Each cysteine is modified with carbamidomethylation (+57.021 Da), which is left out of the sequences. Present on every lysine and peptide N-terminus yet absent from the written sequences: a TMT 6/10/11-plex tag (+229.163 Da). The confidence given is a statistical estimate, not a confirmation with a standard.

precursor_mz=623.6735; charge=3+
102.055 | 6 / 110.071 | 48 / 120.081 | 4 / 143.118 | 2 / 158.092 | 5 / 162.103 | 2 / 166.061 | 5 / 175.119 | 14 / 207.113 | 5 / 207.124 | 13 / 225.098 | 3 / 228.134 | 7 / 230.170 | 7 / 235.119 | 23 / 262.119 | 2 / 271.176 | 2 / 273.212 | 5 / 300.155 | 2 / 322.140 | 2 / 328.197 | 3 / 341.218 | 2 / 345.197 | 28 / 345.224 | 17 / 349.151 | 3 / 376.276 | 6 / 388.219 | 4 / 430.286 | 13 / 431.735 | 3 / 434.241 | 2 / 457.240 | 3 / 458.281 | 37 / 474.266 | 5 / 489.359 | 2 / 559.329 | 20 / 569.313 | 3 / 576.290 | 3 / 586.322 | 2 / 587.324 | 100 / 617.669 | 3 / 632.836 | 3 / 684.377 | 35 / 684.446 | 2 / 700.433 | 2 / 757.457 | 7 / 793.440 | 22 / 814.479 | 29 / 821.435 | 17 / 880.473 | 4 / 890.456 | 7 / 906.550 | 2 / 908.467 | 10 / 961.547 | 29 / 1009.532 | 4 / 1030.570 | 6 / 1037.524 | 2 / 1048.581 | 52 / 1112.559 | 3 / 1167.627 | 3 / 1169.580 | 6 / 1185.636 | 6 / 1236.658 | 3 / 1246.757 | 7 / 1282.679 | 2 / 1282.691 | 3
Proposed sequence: DLEPHSFGGLLEGIR [0.99]
Modifications: only the fixed ones
Molecular formula: C81[13C]4H134N21[15N]O25
Calculated monoisotopic mass: 1867.9995 Da
Share of listed intensity explained: 91%
Cleavages seen: 12 of 14
Taxon: Homo sapiens
Measured neutral mass: 1867.999 Da
Peak assignments:
102.055 | 6 (E immonium) / 110.071 | 48 (H immonium) / 120.081 | 4 (F immonium) / 143.118 | 2 (n/a) / 158.092 | 5 (y1-17) / 162.103 | 2 (n/a) / 166.061 | 5 (n/a) / 175.119 | 14 (y1) / 207.113 | 5 (n/a) / 207.124 | 13 (int(PH-28)) / 225.098 | 3 (int(HS)) / 228.134 | 7 (int(GGL)) / 230.170 | 7 (cleaved tag) / 235.119 | 23 (int(PH)) / 262.119 | 2 (int(FGG)) / 271.176 | 2 (y2-17) / 273.212 | 5 (n/a) / 300.155 | 2 (int(LEG)) / 322.140 | 2 (n/a) / 328.197 | 3 (y3-17) / 341.218 | 2 (int(GGLL)) / 345.197 | 28 (b1) / 345.224 | 17 (y3) / 349.151 | 3 (int(SFGG)) / 376.276 | 6 (n/a) / 388.219 | 4 (n/a) / 430.286 | 13 (a2) / 431.735 | 3 (n/a) / 434.241 | 2 (n/a) / 457.240 | 3 (y4-17) / 458.281 | 37 (b2) / 474.266 | 5 (y4) / 489.359 | 2 (n/a) / 559.329 | 20 (a3) / 569.313 | 3 (b3-18) / 576.290 | 3 (b9-18^2) / 586.322 | 2 (n/a) / 587.324 | 100 (b3) / 617.669 | 3 (prec-18^3) / 632.836 | 3 (b10-18^2) / 684.377 | 35 (b4) / 684.446 | 2 (n/a) / 700.433 | 2 (y6) / 757.457 | 7 (y7) / 793.440 | 22 (a5) / 814.479 | 29 (y8) / 821.435 | 17 (b5) / 880.473 | 4 (a6) / 890.456 | 7 (b6-18) / 906.550 | 2 (n/a) / 908.467 | 10 (b6) / 961.547 | 29 (y9) / 1009.532 | 4 (n/a) / 1030.570 | 6 (y10-18) / 1037.524 | 2 (b7-18) / 1048.581 | 52 (y10) / 1112.559 | 3 (b8) / 1167.627 | 3 (y11-18) / 1169.580 | 6 (b9) / 1185.636 | 6 (y11) / 1236.658 | 3 (n/a) / 1246.757 | 7 (n/a) / 1282.679 | 2 (n/a) / 1282.691 | 3 (y12)

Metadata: The sample was prepared from Homo sapiens. The study measures time-resolved protein secretion of the hepatocyte cell lines HepG2 and HepaRG after acute-phase stimulation with IL1b or IL6, using short serum-free collection windows over several days. It also tests ADAM and matrix metalloprotease inhibitors, such as TAPI-0, for their effect on cell surface shedding. Samples were multiplexed with TMT labels. Experimental condition: material: secretome (cell culture supernatant). Enzymatic digestion was performed using trypsin. Acquired on Q Exactive.